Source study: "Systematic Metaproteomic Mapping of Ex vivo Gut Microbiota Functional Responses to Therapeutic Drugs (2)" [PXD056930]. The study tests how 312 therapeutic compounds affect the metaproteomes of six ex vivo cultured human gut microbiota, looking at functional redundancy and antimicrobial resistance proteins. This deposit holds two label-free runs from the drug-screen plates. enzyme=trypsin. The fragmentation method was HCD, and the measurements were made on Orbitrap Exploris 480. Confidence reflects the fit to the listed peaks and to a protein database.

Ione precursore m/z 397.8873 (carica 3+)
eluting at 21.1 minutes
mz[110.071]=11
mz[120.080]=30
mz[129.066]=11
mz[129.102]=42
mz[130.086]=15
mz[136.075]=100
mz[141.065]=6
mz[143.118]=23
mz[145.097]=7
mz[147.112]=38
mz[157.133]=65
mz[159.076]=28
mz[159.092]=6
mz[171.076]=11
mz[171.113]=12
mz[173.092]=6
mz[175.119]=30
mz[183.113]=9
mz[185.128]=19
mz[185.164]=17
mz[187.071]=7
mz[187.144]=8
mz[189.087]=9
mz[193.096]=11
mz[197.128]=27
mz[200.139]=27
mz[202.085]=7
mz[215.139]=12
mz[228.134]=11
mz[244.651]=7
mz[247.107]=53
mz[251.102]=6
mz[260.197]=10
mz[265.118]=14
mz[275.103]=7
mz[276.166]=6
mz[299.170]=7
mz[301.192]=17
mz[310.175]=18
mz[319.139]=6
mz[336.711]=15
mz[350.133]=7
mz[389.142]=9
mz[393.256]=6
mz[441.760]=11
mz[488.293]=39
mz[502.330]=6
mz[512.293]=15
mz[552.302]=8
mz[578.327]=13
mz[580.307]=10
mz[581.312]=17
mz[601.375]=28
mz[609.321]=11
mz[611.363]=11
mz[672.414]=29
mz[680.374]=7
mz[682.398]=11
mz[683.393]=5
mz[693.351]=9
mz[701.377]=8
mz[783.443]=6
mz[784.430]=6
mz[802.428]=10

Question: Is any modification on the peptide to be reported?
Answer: None.

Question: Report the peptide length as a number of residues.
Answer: Residue count: 10.

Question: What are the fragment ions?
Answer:
| m/z | ion |
|---|---|
| 175.119 | y1+ |
| 488.293 | y4+ |
| 244.651 | y4++ |
| 601.375 | y5+ |
| 301.192 | y5++ |
| 672.414 | y6+ |
| 336.711 | y6++ |
| 393.256 | y7++ |
| 441.760 | y8-NH3++ |
| 275.103 | b2-H2O+ |
| 389.142 | b3-H2O+ |
| 265.118 | a2+ |
| 299.170 | int. NLA |
| 136.075 | immonium Y |

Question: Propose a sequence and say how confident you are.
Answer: EYNLALGQKR (99%)
Probable second peptide in the scan: DAGYTAVISHR (3+), giving b2+ 187.071, y4+ 512.293, y5+ 611.363, y6+ 682.398, y7+ 783.443